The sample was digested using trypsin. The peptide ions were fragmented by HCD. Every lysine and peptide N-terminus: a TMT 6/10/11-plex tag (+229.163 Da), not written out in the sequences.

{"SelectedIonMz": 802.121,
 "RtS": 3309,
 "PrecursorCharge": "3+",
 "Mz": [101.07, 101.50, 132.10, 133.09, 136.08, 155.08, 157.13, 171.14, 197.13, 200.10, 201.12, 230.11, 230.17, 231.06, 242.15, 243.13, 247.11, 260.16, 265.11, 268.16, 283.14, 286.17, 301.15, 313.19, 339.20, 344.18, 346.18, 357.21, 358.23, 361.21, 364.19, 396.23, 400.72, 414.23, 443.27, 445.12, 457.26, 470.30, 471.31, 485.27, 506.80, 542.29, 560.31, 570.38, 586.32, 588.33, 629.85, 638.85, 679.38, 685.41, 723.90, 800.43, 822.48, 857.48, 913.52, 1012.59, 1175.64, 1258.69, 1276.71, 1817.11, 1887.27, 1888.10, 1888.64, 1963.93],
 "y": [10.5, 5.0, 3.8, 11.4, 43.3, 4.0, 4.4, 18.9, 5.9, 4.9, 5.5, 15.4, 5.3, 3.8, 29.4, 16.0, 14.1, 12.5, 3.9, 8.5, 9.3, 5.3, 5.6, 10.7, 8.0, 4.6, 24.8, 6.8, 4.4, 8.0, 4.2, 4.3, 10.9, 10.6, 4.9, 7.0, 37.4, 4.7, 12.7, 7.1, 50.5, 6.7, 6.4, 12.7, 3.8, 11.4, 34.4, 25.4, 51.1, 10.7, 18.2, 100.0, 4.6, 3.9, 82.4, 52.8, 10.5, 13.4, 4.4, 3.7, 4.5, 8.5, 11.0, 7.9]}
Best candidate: GALVDDIVYTVALTAIQATQL (90%)
Elemental formula: C106[13C]4H183N24[15N]O34 | Precursor neutral mass: 2403.341 Da | Order taken from the database: G1-A2, V11-I16, Q17-A18
Peak identities:
m/z 101.07: Q immonium
m/z 132.10: y1+
m/z 136.08: Y immonium
m/z 200.10: int(QA)
m/z 201.12: int(TV)
m/z 230.11: int(TQ)
m/z 230.17: tag ion
m/z 231.06: int(DD)
m/z 242.15: y2-H2O+
m/z 243.13: y2-NH3+
m/z 260.16: y2+
m/z 283.14: int(QAT-H2O)
m/z 301.15: int(QAT)
m/z 313.19: int(AIQ)
m/z 344.18: y3-NH3+
m/z 346.18: int(VYT-H2O)
m/z 357.21: int(ALTA)
m/z 358.23: b2+
m/z 361.21: y3+
m/z 364.19: int(VYT)
m/z 414.23: y4-H2O+
m/z 471.31: b3+
m/z 542.29: y5-H2O+
m/z 560.31: y5+
m/z 570.38: b4+
m/z 685.41: b5+
m/z 800.43: b6+
m/z 913.52: b7+
m/z 1012.59: b8+
m/z 1175.64: b9+
m/z 1258.69: b10-H2O+
m/z 1276.71: b10+